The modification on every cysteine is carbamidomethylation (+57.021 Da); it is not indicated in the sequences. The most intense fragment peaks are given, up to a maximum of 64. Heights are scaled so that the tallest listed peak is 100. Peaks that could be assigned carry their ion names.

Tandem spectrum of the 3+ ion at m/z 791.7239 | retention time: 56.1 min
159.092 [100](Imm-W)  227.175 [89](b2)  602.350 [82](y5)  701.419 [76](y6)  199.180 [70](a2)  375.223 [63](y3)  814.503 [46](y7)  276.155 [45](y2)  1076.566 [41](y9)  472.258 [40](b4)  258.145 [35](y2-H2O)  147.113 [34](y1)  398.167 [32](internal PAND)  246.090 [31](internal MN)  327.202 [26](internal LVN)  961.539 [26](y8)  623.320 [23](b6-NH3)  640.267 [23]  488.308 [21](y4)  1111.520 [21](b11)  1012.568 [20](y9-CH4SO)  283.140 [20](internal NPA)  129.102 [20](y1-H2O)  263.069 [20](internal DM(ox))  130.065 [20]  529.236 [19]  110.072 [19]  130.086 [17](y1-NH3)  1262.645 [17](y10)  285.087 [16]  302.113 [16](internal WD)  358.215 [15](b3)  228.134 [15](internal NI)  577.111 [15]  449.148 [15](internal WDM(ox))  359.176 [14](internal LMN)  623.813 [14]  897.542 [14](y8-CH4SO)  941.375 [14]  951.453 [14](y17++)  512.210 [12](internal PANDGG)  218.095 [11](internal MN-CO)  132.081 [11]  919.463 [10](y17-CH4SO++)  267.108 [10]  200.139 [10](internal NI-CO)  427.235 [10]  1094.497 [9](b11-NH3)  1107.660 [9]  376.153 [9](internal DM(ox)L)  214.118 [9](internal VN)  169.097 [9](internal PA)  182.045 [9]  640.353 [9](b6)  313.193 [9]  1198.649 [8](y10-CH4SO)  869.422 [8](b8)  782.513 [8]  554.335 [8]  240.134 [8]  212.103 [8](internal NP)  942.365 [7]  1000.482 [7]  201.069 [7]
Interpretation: LLMNPANDGGQWDM(ox)LVNIVEK, confident
PTMs: oxidation on M14
Share of listed intensity explained: 83%
Protein: Bleomycin hydrolase (BLMH, Q13867)
Observed mass: 2372.150 Da

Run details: The biological material was derived from Homo sapiens. Fragmentation technique: HCD.